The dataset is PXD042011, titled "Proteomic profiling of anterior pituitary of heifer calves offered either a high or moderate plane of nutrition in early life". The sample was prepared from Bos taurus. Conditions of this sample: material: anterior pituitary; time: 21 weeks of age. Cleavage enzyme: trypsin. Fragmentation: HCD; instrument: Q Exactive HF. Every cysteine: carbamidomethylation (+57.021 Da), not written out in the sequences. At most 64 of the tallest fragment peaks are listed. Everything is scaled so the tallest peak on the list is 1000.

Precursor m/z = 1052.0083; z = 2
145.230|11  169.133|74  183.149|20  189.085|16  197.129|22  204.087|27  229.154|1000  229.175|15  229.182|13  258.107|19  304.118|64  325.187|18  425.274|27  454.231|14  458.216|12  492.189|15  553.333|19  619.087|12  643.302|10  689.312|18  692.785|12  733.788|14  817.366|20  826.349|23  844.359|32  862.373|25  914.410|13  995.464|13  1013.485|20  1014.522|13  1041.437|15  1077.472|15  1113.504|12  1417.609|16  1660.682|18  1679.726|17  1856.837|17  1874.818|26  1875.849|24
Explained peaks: 229.154 -> y2, 425.274 -> y4, 553.333 -> y5, 189.085 -> b2, 492.189 -> b5, 862.373 -> b9, 1077.472 -> b11, 1874.818 -> b19, 844.359 -> b9-H2O, 1856.837 -> b19-H2O, 169.133 -> internal-PV-CO, 197.129 -> internal-PV, 258.107 -> internal-EQ, 325.187 -> internal-QPV, 454.231 -> internal-VEQP
Candidate: TSTDSPSSVSQGTSVEQPVPI
ID confidence: 0.90
Mods: none
Molecular formula: C87H143N23O37
Calculated mass: 2102.0015 Da
Matched intensity: 76%
Bond coverage: 7 of 20
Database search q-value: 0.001
Protein match: Immunoglobulin superfamily member 1 (IGSF1, A0AAA9SNC4)
Position in protein: 1358-1378
Protein's organism: Bos taurus
Observed mass: 2102.002 Da
Cleavage: one end was not made by the enzyme
Stretches of unproven order: T1-S2, T3-S5, P6-V9, S10-Q11, G12-E16, P18-V19, P20-I21